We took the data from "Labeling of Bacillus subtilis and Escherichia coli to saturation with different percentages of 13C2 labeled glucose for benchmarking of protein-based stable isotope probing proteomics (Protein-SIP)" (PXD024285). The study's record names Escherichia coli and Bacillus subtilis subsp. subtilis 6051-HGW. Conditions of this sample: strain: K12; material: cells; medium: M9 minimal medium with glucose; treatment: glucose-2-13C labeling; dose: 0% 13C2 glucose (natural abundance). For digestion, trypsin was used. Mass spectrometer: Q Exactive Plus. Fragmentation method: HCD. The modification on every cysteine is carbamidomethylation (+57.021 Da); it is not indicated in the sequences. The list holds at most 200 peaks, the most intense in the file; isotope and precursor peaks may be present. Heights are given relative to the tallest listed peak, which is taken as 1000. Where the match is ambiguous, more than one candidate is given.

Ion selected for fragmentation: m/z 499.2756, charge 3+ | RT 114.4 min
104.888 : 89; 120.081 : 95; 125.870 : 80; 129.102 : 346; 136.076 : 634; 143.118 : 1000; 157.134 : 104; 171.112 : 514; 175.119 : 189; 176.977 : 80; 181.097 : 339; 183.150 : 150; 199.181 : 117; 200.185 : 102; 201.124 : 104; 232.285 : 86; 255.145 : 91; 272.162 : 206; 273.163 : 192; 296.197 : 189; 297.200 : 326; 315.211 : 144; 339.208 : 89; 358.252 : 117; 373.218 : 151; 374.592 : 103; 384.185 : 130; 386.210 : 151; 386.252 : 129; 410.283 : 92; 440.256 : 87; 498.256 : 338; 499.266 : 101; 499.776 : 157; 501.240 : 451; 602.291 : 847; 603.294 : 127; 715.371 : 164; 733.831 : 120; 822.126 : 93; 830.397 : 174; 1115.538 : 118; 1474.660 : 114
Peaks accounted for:
143.118: a2+
171.112: b2+
175.119: y1+
255.145: y2-NH3+
386.210: y3+
498.256: internal-PTALD
501.240: y4+
602.291: y5+
603.294: y5+ M+1
715.371: y6+
830.397: y7+
Possible identities:
  GLLPTALDITDNPR (99%)
Calculated mass: 1494.8042 Da; Precursor error: +0.5 ppm; Intensity explained: 45%; Cleavages seen: 7 of 13; Protein: Lipoprotein 28 (nlpA, Q8XC50); Precursor neutral mass: 1494.805 Da; Stretches of unproven order: G1-L2, L3-L7, N12-P13